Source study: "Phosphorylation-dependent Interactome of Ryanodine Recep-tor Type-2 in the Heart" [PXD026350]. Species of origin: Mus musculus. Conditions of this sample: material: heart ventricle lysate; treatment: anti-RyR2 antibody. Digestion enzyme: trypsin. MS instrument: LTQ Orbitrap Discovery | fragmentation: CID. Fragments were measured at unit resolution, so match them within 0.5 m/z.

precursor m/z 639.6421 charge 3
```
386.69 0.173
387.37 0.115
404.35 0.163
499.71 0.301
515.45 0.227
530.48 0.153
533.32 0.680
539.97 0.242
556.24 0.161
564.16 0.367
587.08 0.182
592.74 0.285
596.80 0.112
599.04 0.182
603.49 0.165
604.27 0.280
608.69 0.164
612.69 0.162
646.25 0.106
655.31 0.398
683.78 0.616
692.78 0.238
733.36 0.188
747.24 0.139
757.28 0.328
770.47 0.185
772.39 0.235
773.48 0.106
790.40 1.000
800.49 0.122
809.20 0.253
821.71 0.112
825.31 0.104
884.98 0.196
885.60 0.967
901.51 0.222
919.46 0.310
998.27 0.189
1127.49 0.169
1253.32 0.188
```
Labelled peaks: no ion series assigned
Ranked matches: none found